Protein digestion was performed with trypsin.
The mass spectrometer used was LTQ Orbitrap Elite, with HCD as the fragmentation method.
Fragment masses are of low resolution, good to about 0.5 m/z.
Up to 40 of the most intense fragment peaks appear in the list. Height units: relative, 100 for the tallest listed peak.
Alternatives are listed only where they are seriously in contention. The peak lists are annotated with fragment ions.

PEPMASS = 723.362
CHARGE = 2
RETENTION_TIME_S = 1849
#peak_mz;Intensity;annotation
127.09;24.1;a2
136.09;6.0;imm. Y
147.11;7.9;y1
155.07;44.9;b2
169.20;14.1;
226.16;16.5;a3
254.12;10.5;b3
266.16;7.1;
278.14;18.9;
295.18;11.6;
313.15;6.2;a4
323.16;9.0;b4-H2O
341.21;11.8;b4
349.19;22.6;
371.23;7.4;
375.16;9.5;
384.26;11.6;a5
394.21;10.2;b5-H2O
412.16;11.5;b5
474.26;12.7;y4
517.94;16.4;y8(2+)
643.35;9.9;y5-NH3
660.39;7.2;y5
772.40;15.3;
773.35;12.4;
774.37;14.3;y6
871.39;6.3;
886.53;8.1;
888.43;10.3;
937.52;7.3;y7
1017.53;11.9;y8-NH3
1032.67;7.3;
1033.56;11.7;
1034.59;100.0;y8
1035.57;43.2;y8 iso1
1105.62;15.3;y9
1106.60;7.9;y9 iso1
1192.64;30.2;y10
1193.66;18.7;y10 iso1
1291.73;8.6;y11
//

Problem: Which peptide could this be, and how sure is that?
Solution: GPVSAPYNWNNVK
Confidence: 99%

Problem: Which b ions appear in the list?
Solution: b2, b3, b4 and b5.

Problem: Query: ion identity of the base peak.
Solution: You are looking at y8 at m/z 1034.59, which corresponds to the last 8 residues (PYNWNNVK), charge 1+.

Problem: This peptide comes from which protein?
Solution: cellulase (Ccel_1207, B8I0I9, Ruminiclostridium cellulolyticum), residues 32 to 44.

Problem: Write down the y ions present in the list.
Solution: y1, y4, y5, y6, y7, y8, y9, y10 and y11.